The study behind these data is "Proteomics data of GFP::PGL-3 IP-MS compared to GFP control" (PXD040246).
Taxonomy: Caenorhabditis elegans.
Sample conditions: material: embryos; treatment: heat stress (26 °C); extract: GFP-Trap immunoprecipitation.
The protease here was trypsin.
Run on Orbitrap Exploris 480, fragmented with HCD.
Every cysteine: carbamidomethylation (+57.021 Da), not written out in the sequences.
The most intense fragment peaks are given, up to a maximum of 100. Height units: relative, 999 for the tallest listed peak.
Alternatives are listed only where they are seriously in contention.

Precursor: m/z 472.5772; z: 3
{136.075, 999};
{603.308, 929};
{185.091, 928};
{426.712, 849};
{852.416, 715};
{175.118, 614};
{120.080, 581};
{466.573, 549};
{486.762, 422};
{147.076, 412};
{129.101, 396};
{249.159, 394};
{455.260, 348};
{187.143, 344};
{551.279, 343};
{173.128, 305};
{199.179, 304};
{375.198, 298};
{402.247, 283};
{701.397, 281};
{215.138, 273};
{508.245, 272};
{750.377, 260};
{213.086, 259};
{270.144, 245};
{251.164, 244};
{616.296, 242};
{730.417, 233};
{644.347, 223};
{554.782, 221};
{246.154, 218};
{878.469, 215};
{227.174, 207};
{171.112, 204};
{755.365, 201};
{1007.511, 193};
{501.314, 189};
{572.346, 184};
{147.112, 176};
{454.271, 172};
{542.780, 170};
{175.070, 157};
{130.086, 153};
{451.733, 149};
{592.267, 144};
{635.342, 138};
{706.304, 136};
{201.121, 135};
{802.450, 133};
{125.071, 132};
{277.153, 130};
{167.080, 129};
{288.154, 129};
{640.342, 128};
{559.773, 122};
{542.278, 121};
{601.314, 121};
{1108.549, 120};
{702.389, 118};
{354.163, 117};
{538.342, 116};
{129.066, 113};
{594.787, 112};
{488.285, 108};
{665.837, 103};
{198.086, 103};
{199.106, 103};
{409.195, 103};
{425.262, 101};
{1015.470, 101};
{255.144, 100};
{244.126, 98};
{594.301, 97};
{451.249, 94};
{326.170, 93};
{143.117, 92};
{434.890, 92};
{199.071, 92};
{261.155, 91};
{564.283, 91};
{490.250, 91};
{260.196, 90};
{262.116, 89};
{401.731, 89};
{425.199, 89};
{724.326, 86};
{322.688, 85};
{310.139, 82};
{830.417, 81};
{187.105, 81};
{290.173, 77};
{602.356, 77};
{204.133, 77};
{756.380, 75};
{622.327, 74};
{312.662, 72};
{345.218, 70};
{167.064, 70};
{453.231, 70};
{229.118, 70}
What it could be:
  SSILYPDEHLNK, 99%
Matched intensity: 28%; Cleavages seen: 8 of 11; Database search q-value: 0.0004; Species: Caenorhabditis elegans; Residues whose order the peaks leave open: E8-L10
Interpreted peaks: [(129.101, "y1-H2O"), (130.086, "y1-NH3"), (136.075, "immonium Y"), (147.076, "a2"), (147.112, "y1"), (175.070, "b2"), (244.126, "y2-NH3"), (261.155, "y2"), (270.144, "b3-H2O"), (288.154, "b3"), (426.712, "y7^2"), (466.573, "precursor-H2O^3"), (508.245, "y8^2"), (592.267, "internal PDEHL"), (622.327, "y5-H2O"), (640.342, "y5"), (755.365, "y6"), (852.416, "y7"), (1015.470, "y8")]